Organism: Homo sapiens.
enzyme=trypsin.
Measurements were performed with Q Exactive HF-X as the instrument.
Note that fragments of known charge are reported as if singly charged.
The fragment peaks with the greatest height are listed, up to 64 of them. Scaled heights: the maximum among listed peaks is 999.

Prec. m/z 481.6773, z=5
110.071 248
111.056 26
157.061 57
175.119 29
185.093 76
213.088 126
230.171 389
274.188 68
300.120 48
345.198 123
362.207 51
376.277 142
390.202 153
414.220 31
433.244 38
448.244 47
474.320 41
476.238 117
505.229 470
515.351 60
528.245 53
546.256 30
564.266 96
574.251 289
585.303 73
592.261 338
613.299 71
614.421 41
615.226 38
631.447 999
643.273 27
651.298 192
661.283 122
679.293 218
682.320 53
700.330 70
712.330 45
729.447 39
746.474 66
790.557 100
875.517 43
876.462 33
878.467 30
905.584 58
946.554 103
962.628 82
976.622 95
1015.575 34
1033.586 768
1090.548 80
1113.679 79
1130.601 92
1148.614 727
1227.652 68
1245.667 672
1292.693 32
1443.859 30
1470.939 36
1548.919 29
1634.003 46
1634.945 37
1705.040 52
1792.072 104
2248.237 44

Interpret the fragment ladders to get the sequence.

Precursor at m/z 481.6773 and 5+, hence neutral mass 2403.350 Da.

From a start of water plus a proton (19.018), the y ions read from the C-terminal end:
y1 376.277: +357.259 = K(+229.16)
y3 790.557: +414.280 = a mass that would fit G + K(+229.16)
y4 905.584: +115.027 = D
y5 976.622: +71.038 = A
y6 1113.679: +137.057 = H
y7 1470.939: +357.260 = K(+229.16)
y8 1634.003: +163.064 = Y
y9 1705.040: +71.037 = A
y10 1792.072: +87.032 = S
Beyond the last y ion, up to the whole peptide (MH+): 612.29 = a stretch that the mass alone does not identify

For the b series, read from the N-terminus and start from a proton (1.007):
b1 345.198: +344.191 = D with the terminal +229.16
b2 476.238: +131.040 = M
b3 613.299: +137.061 = H
b4 700.330: +87.031 = S

Putting the steps together: (tmt)-DMHSAYK(tmt)HAD[414.280]K(tmt). This is not a full sequence.

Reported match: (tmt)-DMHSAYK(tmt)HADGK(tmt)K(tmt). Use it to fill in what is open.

414.280: GK(tmt), 414.279 by calculation
The peptide's calculated mass is 2403.350 Da.

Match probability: 0.99
Peak labels: 230.17 intact tag, 110.07 imm H, 376.28 y1, 345.20 b1, 476.24 b2, 1792.07 y10, 790.56 y3, 976.62 y5, 1113.68 y6, 585.30 a3, 613.30 b3, 700.33 b4, 905.58 y4, 682.32 b4-H2O, 1705.04 y9, 448.24 a2, 1634.00 y8, 1470.94 y7